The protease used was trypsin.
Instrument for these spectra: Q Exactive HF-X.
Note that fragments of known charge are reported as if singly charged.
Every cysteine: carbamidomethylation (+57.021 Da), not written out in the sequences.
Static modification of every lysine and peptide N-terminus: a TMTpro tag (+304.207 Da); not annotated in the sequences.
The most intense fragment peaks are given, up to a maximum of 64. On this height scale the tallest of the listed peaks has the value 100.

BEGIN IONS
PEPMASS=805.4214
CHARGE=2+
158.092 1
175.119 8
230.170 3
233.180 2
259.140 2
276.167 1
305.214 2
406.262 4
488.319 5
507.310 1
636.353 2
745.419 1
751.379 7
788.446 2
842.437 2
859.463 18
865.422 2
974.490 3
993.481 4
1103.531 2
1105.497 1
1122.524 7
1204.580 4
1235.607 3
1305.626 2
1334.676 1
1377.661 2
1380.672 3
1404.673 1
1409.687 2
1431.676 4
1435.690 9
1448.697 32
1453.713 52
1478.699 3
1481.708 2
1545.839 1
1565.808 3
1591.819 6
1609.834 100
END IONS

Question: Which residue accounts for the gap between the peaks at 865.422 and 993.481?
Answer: A difference of 128.059 is observed; it matches glutamine (Q), residue mass 128.059.

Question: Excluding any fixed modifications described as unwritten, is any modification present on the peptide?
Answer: No modifications to list.

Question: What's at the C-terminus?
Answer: R, arginine.

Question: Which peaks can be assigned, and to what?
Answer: 175.119 is y1 | 276.167 is y2 | 488.319 is y4 | 745.419 is y6 | 859.463 is y7 | 974.490 is y8 | 1103.531 is y9 | 1204.580 is y10 | 406.262 is b1 | 507.310 is b2 | 636.353 is b3 | 751.379 is b4 | 865.422 is b5 | 993.481 is b6 | 1122.524 is b7 | 1235.607 is b8 | 1334.676 is b9 | 158.092 is y1-NH3 | 259.140 is y2-NH3 | 842.437 is y7-NH3 | 1105.497 is b7-NH3 | 1609.834 is precursor | 305.214 is whole tag

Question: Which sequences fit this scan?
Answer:
#1 TTEDNQELVTR | 99%